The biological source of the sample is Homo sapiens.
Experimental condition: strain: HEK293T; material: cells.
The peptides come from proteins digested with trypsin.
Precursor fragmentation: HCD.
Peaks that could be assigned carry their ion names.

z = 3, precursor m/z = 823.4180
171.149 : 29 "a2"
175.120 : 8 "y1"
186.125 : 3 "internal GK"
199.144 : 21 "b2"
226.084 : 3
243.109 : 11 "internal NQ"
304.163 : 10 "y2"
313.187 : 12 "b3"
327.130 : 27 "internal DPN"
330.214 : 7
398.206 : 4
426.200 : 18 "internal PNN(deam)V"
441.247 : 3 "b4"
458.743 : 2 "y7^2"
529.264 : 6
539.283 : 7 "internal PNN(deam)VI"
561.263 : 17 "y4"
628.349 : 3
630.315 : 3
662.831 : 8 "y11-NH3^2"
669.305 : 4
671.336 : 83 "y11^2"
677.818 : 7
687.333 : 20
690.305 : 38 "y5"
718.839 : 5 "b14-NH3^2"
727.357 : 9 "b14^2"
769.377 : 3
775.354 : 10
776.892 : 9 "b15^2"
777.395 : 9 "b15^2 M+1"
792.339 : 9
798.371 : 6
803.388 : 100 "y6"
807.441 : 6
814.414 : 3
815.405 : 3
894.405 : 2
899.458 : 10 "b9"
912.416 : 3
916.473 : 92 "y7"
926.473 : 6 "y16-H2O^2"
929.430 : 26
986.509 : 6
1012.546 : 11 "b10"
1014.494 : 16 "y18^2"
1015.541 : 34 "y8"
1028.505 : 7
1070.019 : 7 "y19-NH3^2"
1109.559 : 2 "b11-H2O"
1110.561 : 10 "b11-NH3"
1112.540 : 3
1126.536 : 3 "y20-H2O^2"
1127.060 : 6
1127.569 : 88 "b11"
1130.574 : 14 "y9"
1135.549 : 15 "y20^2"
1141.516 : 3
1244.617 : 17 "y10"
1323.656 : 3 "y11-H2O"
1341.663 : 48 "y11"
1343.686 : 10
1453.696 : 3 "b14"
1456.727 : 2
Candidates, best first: {"VVNQGTGKDLDPNN(deam)VIIEQEER": 0.95, "VVNQGTGKDLDPN(deam)NVIIEQEER": 0.05}
Modifications: deamidation on N14
Mass error: +5.3 ppm
Observed mass: 2467.232 Da